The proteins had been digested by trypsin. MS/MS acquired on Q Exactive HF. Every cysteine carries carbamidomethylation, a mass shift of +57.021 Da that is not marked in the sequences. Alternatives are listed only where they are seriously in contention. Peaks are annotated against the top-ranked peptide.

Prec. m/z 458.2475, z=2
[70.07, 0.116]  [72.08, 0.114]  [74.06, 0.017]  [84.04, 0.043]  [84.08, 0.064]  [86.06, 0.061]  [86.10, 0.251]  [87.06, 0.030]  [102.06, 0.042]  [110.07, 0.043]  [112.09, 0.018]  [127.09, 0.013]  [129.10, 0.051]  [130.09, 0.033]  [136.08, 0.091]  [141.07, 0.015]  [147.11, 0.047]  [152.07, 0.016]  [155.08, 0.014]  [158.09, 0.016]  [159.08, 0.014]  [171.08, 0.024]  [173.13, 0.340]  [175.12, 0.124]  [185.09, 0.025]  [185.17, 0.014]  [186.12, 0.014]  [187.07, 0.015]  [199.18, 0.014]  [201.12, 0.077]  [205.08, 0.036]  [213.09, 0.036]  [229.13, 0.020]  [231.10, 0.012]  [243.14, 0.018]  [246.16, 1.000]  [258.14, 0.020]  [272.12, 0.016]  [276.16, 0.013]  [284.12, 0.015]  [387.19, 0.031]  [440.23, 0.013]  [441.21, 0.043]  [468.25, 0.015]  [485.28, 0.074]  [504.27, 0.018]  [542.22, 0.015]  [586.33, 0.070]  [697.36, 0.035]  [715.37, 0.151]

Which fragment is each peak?
y1 175.12, y4 485.28, y4^2+ 243.14, y5 586.33, y6 715.37, b2 201.12, y1-17 158.09, y4-17 468.25, y6-18 697.36, a2 173.13, int ET-18 213.09, int ET 231.10, imm(P) 70.07, imm(V) 72.08, imm(T) 74.06, imm(E-18) 84.04, imm(L/I) 86.10, imm(N) 87.06, imm(E) 102.06, imm(R-17) 112.09

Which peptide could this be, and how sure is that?
SIETPNVR
Match confidence: high, 99%

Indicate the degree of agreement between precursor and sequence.
-1.9 ppm, based on a calculated m/z of 458.2483.

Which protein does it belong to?
Delta-sarcoglycan (Sgcd, P82347), residues 176 to 183 (not unique: other genes encoding it, 1).